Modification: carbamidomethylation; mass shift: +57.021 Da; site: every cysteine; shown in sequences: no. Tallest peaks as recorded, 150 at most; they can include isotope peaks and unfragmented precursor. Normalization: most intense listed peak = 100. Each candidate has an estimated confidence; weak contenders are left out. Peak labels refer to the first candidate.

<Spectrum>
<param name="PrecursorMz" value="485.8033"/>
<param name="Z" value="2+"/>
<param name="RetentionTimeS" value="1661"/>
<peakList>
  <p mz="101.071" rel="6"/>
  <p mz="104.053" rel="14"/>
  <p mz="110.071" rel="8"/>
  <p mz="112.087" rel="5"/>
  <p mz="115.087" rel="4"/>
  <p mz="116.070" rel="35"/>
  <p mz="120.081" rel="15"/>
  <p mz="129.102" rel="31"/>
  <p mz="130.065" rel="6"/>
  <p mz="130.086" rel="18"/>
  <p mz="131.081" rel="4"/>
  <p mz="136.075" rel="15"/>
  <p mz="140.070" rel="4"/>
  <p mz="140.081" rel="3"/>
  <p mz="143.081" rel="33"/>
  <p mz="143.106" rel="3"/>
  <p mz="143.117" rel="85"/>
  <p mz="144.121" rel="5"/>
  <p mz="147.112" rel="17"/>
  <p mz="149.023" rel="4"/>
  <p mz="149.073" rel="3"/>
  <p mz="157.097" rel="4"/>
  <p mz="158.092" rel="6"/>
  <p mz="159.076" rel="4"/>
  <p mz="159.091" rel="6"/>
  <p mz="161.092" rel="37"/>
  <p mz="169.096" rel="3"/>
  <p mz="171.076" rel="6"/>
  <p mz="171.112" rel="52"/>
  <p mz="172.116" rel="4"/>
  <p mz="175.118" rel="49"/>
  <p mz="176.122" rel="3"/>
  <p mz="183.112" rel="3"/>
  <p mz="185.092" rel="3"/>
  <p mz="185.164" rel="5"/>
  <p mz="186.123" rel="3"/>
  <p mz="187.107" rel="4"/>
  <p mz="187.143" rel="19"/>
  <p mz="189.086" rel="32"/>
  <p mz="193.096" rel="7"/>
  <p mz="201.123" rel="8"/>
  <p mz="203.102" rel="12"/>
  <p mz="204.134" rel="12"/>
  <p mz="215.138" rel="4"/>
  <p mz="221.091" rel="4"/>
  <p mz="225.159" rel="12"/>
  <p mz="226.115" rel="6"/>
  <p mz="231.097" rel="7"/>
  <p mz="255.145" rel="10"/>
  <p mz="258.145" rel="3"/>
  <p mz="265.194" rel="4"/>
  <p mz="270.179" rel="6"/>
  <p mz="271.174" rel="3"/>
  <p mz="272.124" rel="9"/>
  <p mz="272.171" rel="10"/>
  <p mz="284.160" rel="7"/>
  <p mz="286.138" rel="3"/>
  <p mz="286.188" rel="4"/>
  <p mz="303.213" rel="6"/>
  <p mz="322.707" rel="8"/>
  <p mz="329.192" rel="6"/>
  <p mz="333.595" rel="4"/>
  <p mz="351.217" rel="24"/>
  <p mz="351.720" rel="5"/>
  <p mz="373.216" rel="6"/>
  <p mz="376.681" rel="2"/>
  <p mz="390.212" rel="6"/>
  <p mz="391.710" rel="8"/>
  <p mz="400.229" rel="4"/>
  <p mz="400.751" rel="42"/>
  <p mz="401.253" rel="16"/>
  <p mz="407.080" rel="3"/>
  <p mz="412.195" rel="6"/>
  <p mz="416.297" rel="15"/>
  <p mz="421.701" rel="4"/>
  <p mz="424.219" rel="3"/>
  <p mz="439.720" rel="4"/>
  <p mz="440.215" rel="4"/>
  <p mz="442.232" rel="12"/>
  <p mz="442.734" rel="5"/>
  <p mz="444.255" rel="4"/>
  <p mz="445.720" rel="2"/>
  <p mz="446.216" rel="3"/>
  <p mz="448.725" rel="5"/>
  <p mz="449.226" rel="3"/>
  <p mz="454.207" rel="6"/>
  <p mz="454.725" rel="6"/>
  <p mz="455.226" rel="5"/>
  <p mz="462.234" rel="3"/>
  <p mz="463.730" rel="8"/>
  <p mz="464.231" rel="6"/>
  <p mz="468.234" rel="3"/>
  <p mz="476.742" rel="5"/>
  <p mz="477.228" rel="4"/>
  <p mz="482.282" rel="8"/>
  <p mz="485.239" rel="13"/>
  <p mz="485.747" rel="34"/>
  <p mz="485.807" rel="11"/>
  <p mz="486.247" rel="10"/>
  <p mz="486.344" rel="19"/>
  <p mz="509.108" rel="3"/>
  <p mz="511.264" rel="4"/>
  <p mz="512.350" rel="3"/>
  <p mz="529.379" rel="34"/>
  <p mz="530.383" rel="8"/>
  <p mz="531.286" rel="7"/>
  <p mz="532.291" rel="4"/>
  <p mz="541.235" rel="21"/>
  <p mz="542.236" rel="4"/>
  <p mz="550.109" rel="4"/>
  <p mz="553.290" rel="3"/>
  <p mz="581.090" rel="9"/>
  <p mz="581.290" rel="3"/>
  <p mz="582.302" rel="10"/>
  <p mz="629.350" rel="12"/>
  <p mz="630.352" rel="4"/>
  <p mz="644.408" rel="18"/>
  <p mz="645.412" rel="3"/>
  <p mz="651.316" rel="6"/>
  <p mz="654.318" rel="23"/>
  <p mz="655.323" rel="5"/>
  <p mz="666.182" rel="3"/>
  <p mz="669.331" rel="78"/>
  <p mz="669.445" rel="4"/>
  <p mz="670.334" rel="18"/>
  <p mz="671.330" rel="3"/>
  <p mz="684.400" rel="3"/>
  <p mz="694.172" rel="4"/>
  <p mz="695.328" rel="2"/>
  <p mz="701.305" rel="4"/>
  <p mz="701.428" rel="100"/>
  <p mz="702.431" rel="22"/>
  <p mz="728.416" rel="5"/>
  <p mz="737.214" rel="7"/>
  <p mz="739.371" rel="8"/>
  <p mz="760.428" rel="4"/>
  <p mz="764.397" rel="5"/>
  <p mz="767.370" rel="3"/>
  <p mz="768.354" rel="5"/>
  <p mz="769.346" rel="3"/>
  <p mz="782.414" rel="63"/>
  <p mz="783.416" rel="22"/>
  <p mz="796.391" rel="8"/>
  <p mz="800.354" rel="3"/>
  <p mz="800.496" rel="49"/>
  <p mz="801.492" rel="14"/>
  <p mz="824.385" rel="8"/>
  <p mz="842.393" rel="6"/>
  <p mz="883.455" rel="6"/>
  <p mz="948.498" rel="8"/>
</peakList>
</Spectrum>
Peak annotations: y(1) at 175.118, y(2) at 303.213, y(3) at 416.297, y(4) at 529.379, y(4)^2 at 265.194, y(5) at 644.408, y(5)^2 at 322.707, y(6) at 701.428, y(6)^2 at 351.217, y(7) at 800.496, y(7)^2 at 400.751, b(2) at 171.112, b(3) at 270.179, b(5) at 442.232, y(1)-17 at 158.092, y(2)-17 at 286.188, y(4)-17 at 512.350, y(6)-17 at 684.400, b(5)-18 at 424.219, a(2) at 143.117, prec^2 at 485.807, internal-VGD at 272.124, internal-GDI at 286.138, imm(R-17) at 112.087, a(2) isotope at 144.121, b(2) isotope at 172.116, y(1) isotope at 176.122, y(6)^2 isotope at 351.720, y(7)^2 isotope at 401.253, y(4) isotope at 530.383, y(5) isotope at 645.412, y(6) isotope at 702.431, y(7) isotope at 801.492
Peptide: GLVGDIIKR
Probability correct: 99%
Mods: none; Precursor error: -5.2 ppm; Intensity explained: 37%; Cleavages seen: 7 of 8; Organism: Salmo salar; Precursor neutral mass: 969.592 Da; Order taken from the database: G1-L2

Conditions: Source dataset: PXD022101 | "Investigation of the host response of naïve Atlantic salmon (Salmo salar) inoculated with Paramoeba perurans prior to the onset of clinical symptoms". The biological source of the sample is Salmo salar. Serum diluted in Tris/SDS buffer, reduced with DTT, FASP clean-up, iodoacetamide alkylation, trypsin digestion, C18 StageTip desalting; 60 min C18 nanoLC gradient, Q Exactive data-dependent top-12 HCD, label-free. The sample: material: blood serum. The protease used was trypsin. Recorded with HCD fragmentation (instrument: Q Exactive).